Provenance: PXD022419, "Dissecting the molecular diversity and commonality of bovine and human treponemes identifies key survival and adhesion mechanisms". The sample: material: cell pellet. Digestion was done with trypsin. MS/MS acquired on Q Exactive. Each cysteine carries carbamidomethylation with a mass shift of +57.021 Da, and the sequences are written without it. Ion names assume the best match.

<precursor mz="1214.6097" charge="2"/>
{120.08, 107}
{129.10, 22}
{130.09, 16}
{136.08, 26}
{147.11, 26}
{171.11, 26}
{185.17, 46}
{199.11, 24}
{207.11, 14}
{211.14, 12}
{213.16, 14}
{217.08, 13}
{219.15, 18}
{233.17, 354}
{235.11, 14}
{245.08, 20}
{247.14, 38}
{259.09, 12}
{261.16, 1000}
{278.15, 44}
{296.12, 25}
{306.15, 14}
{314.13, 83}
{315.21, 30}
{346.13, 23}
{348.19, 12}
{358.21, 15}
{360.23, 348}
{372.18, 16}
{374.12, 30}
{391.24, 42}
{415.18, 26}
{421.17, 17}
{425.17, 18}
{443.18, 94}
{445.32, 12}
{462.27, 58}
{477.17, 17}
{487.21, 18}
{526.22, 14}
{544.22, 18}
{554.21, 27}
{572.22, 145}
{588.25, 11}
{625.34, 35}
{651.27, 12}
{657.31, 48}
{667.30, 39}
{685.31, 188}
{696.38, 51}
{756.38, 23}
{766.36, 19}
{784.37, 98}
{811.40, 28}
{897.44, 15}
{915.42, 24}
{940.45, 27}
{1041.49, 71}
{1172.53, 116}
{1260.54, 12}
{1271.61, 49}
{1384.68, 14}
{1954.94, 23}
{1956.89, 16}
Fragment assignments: y1 = 147.11, y2 = 278.15, y3 = 391.24, y4 = 462.27, y5 = 625.34, y6 = 696.38, y7 = 811.40, y8 = 940.45, y9 = 1041.49, y10 = 1172.53, y11 = 1271.61, y12 = 1384.68, b2 = 261.16, b3 = 360.23, y1-18 = 129.10, y1-17 = 130.09, a2 = 233.17, internal-PT-28 = 171.11, internal-VI-28 = 185.17, internal-PT = 199.11, internal-AY-28 = 207.11, internal-IP = 211.14, internal-VI = 213.16, internal-TD = 217.08, internal-FV-28 = 219.15, internal-AY = 235.11, internal-DE = 245.08, internal-FV = 247.14, internal-EE = 259.09, internal-PTD-18 = 296.12, internal-AYA = 306.15, internal-PTD = 314.13, internal-TDE = 346.13, internal-YAL = 348.19, internal-EEL = 372.18, internal-DEE = 374.12, internal-DAYA = 421.17, internal-PTDE = 443.18, internal-MTED = 477.17, internal-DEEL = 487.21, internal-PTDEE = 572.22, internal-PTDEEL = 685.31, immonium F = 120.08, immonium Y = 136.08
What it could be:
* IFVIPTDEELVMTEDAYALMK	secure
Monoisotopic mass: 2427.1953 Da
Precursor error: +3.9 ppm
Matched intensity: 87%
Bonds covered: 14 of 20
Measured neutral mass: 2427.205 Da
Stretches of unproven order: I1-F2, I4-E9